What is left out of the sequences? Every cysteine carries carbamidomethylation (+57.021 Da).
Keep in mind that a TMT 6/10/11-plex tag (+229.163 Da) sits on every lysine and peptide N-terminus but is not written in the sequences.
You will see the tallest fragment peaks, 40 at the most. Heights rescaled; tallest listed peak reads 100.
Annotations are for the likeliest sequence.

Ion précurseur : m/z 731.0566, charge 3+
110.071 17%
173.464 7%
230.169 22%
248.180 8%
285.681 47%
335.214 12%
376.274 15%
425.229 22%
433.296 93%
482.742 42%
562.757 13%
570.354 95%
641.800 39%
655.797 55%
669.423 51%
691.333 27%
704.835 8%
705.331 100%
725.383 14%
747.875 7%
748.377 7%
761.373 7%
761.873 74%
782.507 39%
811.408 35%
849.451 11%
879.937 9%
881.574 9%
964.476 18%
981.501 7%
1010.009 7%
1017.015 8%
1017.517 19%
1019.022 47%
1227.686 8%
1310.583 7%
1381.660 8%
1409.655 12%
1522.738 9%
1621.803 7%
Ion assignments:
376.274: y1
433.296: y2
570.354: y3
285.681: y3 2+
669.423: y4
335.214: y4 2+
782.507: y5
881.574: y6
1227.686: y8
849.451: b5
425.229: b5 2+
964.476: b6
482.742: b6 2+
562.757: b7 2+
1310.583: b8
655.797: b8 2+
1409.655: b9
705.331: b9 2+
1522.738: b10
761.873: b10 2+
1621.803: b11
811.408: b11 2+
879.937: b12 2+
1381.660: a9
725.383: precursor-NH3 3+
110.071: imm. H
230.169: intact tag
Candidates:
- HNRPDDCWVIVHGK, probability 0.99
PTMs: only the fixed ones; Elemental formula: C91[13C]8H153N27[15N]2O25S; Calculated monoisotopic mass: 2190.1522 Da; Backbone bonds with an ion: 9 of 13; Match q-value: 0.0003; Source protein: L-lactate dehydrogenase (cytochrome) (CTHT_0032370, G0S561); Location: 12-25; Species: Chaetomium thermophilum; Measured neutral mass: 2190.148 Da

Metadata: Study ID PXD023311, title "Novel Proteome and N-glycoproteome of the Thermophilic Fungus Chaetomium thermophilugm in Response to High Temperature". Derived from Thermochaetoides thermophila. Recorded for this sample: strain: CGMCC 3.17990; material: mycelium; medium: CCM medium; time: 3 days growth; temperature: 30, 50 and 55 °C mixed in one TMT set; fraction: 8. Peptides were generated by digestion with trypsin. For these measurements the instrument was Q Exactive Plus and fragmentation was done by HCD.